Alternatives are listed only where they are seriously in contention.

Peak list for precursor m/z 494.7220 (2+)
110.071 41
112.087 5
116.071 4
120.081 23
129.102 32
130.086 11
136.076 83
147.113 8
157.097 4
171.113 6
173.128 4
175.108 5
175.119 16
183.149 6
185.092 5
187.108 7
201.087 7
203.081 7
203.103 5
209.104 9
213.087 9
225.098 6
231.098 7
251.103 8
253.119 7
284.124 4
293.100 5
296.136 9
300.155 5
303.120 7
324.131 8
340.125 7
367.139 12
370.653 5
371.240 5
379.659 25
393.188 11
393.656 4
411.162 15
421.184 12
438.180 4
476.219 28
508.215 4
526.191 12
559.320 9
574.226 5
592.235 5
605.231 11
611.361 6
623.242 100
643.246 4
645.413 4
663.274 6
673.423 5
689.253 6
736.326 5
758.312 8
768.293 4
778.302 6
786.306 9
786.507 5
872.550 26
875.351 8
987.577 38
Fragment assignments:
y2 +YA: 253.119
y5 +HSD: 592.235
y6 +A: 663.274
y7 +D: 778.302
y8 +P: 875.351
y8 2+: 438.180
b7: 736.326
y5-H2O: 574.226
a2: 183.149
int. PDA: 284.124
int. AHS: 296.136
int. DAH: 324.131
int. HSD: 340.125
int. DAHS: 411.162
int. PDAH: 421.184
int. PDAHS: 508.215
int. PDAHSD: 623.242
Imm-H: 110.071
Imm-Y: 136.076
Putative IDs:
- LPDAHSDYA | near certain
PTMs: none
Formula: C43H61N11O16
Calculated monoisotopic mass: 987.4298 Da
Mass error: -0.3 ppm
Backbone bonds with an ion: 5 of 8
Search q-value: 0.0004
Stretches of unproven order: H5-D7, Y8-A9

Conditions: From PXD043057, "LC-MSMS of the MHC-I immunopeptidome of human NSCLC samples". Species sampled: Homo sapiens. The sample: material: lung tumor tissue; clinical group: non-small cell lung carcinoma; extract: MHC class I immunoprecipitation (W6/32), eluted peptides. Measurement was carried out with no protease digestion. Measurements were performed with orbitrap as the instrument.